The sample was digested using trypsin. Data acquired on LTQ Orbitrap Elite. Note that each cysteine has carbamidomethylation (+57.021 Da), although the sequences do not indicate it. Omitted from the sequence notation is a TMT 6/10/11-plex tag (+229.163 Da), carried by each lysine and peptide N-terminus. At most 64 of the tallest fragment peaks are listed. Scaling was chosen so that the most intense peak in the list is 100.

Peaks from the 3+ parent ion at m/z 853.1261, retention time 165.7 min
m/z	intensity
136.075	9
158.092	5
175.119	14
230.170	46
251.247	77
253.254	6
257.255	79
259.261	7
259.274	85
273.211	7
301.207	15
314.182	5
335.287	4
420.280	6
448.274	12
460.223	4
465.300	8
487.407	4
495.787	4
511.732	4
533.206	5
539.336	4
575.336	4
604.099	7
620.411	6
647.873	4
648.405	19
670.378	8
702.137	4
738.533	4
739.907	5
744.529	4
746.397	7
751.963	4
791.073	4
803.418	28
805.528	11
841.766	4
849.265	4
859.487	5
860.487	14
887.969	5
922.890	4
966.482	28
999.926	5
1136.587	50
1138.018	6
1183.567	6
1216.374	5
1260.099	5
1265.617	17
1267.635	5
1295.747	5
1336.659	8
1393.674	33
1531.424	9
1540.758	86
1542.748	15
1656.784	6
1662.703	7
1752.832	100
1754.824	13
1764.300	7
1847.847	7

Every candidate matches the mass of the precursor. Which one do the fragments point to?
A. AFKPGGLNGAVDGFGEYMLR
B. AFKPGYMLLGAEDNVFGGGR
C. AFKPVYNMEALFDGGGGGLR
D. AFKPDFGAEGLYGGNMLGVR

Answer: D
Compare the matched b and y ions: 5 for A, 5 for B, 6 for C and 15 for D.

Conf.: 99%
Peak labels: y17 = 1752.832; y15 = 1540.758; y11 = 1136.587; intact tag = 230.170; y14 = 1393.674; y9 = 966.482; y8 = 803.418; y12 = 1265.617; b1 = 301.207; y1 = 175.119; b2 = 448.274; b3 = 805.528; imm(Y) = 136.075; y13 = 1336.659; y7 = 746.397; a1 = 273.211; a2 = 420.280; y3-NH3 = 314.182; b10++ = 739.907; y1-NH3 = 158.092; y5 = 575.336